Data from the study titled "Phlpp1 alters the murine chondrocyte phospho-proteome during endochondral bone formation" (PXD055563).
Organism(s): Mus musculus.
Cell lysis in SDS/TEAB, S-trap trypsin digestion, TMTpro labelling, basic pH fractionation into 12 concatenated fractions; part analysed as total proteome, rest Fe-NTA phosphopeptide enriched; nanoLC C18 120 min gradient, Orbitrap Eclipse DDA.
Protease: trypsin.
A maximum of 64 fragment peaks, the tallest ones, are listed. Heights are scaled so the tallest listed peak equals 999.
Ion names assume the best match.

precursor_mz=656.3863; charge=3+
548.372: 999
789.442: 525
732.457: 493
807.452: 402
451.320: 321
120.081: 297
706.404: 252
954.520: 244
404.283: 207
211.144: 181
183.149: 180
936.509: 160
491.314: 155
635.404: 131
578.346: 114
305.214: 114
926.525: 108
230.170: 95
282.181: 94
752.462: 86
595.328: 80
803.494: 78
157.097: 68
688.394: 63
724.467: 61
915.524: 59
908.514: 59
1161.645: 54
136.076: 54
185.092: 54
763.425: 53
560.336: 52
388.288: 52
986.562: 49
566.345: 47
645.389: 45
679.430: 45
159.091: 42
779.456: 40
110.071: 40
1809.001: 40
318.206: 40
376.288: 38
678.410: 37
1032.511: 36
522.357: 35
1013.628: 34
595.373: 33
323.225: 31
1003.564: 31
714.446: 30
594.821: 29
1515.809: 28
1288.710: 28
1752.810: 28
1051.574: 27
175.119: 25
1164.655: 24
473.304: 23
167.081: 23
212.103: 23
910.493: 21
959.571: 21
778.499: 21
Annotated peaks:
m/z 120.081: imm F
m/z 157.097: int PS-CO
m/z 167.081: int PS-H2O
m/z 183.149: int PL-CO
m/z 185.092: int PS
m/z 211.144: int PL
m/z 282.181: int PLA
m/z 305.214: tag ion
m/z 318.206: y3²⁺
m/z 376.288: a1
m/z 404.283: b1
m/z 451.320: y1
m/z 473.304: b2-H2O
m/z 491.314: b2
m/z 548.372: y2
m/z 560.336: b3-H2O
m/z 578.346: b3
m/z 635.404: y3
m/z 678.410: a4
m/z 688.394: b4-H2O
m/z 706.404: b4
m/z 714.446: y4-H2O
m/z 732.457: y4
m/z 779.456: a5
m/z 789.442: b5-H2O
m/z 803.494: y5
m/z 807.452: b5
m/z 926.525: a6
m/z 936.509: b6-H2O
m/z 954.520: b6
m/z 1013.628: y7
m/z 1051.574: b7
m/z 1164.655: b8
Sequence: [+304.2071]-VSSQTFPLAPSPK[+304.2071]
Certainty: near certain, 99%
PTMs: a TMTpro tag on the N-terminus and a TMTpro tag on K13
Elemental formula: C78[13C]14H149N17[15N]4O25
Calculated mass: 1966.1385 Da
Precursor mass error: -0.7 ppm
Explained intensity: 81%
Cleavages seen: 12 of 12
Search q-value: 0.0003
Precursor neutral mass: 1966.137 Da
Stretches of unproven order: none